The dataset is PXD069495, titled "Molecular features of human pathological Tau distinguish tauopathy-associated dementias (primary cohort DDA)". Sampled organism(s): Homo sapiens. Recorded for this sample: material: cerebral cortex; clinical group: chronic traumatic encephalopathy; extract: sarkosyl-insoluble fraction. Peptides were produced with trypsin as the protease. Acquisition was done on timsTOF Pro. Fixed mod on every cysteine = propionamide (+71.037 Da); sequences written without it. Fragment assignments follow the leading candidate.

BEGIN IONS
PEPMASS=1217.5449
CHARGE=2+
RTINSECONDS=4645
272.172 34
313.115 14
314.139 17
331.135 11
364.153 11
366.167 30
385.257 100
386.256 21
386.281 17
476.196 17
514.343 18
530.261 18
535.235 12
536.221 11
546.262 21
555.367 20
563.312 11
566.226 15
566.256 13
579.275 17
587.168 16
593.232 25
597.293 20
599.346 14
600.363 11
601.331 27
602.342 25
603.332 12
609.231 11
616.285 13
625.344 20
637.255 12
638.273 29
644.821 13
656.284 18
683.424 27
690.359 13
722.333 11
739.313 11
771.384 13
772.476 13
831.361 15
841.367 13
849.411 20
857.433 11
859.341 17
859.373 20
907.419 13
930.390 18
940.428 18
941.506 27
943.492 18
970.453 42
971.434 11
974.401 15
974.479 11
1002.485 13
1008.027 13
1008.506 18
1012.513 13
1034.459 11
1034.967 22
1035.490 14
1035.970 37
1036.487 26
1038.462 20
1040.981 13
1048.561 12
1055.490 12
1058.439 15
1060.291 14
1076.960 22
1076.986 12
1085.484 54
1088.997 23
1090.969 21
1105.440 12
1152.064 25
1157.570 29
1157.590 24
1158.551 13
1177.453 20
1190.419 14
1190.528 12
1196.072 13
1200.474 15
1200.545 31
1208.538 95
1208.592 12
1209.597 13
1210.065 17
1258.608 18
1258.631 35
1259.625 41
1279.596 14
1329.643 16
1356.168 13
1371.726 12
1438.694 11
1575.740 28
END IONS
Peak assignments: y2 (272.172) | y3 (385.257) | y5 (555.367) | y6 (683.424) | y8 (941.506) | y10 (1157.570) | y11 (1258.631) | y12 (1329.643) | y14 (1575.740) | y19 2+ (1034.967) | y20 2+ (1085.484) | b3 (366.167) | b8 (859.373) | b9 (974.401) | b10 (1105.440) | y13-NH3 2+ (722.333) | y20-NH3 2+ (1076.986) | b5-H2O (536.221) | b6-H2O (637.255) | b8-H2O (841.367) | p-H2O 2+ (1208.538) | y11 M+1 (1259.625)
Candidate: TYTMGTGFDMATSEEEQGIIPR (0.99)
Backbone bonds with an ion: 12 of 21
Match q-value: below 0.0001
Taxon: Homo sapiens
Order taken from the database: T1-Y2, M4-F8, S13-E14, G18-I19, P21-R22